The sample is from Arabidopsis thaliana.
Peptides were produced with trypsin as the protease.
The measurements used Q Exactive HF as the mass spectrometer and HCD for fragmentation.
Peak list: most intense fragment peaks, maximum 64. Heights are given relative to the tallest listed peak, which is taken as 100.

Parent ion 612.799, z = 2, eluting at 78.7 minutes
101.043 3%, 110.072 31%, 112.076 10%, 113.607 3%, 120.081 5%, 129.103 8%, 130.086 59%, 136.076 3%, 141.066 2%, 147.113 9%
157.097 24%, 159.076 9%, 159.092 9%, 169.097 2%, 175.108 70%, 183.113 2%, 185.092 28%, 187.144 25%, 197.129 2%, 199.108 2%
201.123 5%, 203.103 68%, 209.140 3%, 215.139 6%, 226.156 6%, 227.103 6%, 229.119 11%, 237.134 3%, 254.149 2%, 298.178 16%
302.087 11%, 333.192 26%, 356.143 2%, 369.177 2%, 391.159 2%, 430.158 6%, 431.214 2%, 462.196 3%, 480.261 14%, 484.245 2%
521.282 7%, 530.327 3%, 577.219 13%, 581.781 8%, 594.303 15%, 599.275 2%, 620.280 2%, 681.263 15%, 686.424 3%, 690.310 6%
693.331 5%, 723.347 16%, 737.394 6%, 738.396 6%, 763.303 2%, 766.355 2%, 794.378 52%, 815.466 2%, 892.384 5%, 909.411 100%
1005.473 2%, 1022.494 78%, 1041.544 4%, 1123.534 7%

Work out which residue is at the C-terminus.
Lysine, symbol K.

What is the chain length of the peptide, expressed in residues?
10 residues.

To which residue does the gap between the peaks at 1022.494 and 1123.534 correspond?
A residue mass of 101.048, that of threonine (T), matches the observed gap of 101.040.

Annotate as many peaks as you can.
147.113  y1 +K
333.192  y2 +W
480.261  y3 +F
594.303  y4 +N
723.347  y5 +E
794.378  y6 +A
909.411  y7 +D
1022.494  y8 +I
1123.534  y9 +T
203.103  b2 +TT
431.214  b4 +ID
129.103  y1-H2O
130.086  y1-NH3
892.384  y7-NH3
1005.473  y8-NH3
185.092  b2-H2O
298.178  b3-H2O
484.245  b5-H2O
175.108  a2
187.144  int TI-CO
197.129  int TI-H2O
201.123  int ID-CO
215.139  int TI
229.119  int ID
391.159  int ENF
430.158  int DAEN
462.196  int AENF
120.081  imm(F)
159.092  imm(W)

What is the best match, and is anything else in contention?
TTIDAENFWK (99%)
Probably co-isolated: HGPMEEIPEEGVAALAGK [z=3] - y6 530.327, b6 681.263, y8 686.424, y9 815.466